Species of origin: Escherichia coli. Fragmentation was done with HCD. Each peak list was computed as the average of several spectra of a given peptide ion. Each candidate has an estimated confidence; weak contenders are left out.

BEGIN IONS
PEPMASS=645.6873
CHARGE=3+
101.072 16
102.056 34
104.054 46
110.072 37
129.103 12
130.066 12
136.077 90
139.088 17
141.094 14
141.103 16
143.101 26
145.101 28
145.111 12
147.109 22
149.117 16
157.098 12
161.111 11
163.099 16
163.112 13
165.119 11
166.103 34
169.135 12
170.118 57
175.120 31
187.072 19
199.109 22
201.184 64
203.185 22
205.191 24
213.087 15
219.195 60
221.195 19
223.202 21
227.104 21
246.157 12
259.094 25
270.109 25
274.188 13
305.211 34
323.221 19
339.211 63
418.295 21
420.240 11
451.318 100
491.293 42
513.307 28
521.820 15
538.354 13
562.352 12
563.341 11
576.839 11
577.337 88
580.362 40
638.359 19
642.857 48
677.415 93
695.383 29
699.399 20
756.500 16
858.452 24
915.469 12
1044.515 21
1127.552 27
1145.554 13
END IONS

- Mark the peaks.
  y1	451.318
y3	677.415
Y immonium	136.077
y3++	339.211
b1	491.293
y2	580.362
E immonium	102.056
whole tag	305.211
b3	695.383
b7-H2O	1127.552
b4	858.452
b6	1044.515
b2	638.359
b7	1145.554
y2-H2O	562.352
b5	915.469
y2-NH3	563.341

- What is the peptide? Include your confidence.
  [iTRAQ8plex]-WFGYGETLPEK[iTRAQ8plex]
Estimated confidence: secure

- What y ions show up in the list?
  y1, y2 and y3.

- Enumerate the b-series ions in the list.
  b1, b2, b3, b4, b5, b6 and b7.

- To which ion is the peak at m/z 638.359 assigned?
  The annotation at m/z 638.359 is b2, which stands for the first 2 residues (WF), charge 1+.

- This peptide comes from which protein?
  Na(+)/H(+) antiporter NhaB (nhaB, P0AFA7), residues 265 to 275.